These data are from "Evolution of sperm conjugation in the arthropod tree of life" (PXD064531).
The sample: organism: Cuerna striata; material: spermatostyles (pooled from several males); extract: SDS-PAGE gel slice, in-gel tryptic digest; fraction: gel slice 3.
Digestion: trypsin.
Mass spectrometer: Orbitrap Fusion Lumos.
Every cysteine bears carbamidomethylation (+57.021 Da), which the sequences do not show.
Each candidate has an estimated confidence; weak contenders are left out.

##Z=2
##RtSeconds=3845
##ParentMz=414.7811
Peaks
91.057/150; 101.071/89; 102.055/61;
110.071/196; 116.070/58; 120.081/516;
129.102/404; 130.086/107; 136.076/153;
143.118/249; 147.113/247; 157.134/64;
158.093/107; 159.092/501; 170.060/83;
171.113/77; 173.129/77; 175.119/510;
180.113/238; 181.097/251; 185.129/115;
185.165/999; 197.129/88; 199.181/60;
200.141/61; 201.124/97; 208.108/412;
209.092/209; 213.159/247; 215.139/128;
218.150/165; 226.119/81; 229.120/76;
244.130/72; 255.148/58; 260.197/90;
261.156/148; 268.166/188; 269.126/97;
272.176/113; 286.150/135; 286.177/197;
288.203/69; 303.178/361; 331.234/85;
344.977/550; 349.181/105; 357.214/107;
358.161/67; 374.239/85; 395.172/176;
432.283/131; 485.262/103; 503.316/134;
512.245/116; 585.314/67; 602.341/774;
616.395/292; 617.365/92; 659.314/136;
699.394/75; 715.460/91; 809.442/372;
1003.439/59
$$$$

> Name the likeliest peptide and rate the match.
LVLATLAK
Posterior probability: 99%

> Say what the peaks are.
147.113 (y1), 218.150 (y2), 331.234 (y3), 432.283 (y4), 503.316 (y5), 616.395 (y6), 715.460 (y7), 213.159 (b2), 129.102 (y1-H2O), 130.086 (y1-NH3), 200.141 (y2-H2O), 201.124 (y2-NH3), 185.165 (a2), 268.166 (internal-LAT-H2O), 286.177 (internal-LAT), 357.214 (internal-ATLA)

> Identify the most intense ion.
What appears at m/z 185.165 is a2, namely the first 2 residues (LV), charge 1+, minus CO.

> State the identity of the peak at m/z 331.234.
That peak, m/z 331.234, is y3: the last 3 residues (LAK), charge 1+.

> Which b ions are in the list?
b2.